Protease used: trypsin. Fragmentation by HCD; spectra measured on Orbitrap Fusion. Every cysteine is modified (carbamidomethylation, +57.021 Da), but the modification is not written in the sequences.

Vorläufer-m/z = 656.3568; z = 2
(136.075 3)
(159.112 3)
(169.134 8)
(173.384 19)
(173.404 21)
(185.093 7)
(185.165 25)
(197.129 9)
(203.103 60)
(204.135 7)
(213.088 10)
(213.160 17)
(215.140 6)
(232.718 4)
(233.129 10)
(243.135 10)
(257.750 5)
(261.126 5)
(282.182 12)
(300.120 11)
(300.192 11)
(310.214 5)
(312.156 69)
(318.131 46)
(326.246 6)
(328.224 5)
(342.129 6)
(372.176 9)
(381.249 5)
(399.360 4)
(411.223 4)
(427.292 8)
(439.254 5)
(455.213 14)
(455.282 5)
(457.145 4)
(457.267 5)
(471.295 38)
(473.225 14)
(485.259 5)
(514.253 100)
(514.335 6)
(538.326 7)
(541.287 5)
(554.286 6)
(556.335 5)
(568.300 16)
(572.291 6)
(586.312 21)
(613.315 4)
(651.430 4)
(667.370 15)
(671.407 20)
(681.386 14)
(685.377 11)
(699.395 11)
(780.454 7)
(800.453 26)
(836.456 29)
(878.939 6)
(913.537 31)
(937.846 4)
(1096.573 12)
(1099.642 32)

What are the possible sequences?
LEETILVPVDPS
Confidence: very high

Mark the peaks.
203.103	y(2)+
318.131	y(3)+
514.253	y(5)+
613.315	y(6)+
243.135	b(2)+
372.176	b(3)+
473.225	b(4)+
586.312	b(5)+
699.395	b(6)+
185.093	y(2)-H2O+
300.120	y(3)-H2O+
455.213	b(4)-H2O+
568.300	b(5)-H2O+
681.386	b(6)-H2O+
780.454	b(7)-H2O+
215.140	a(2)+
310.214	internal LVP
312.156	internal PVD
326.246	internal ILV
328.224	internal TIL
411.223	internal VPVD
427.292	internal TILV
457.267	internal ETIL

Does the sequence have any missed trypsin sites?
No.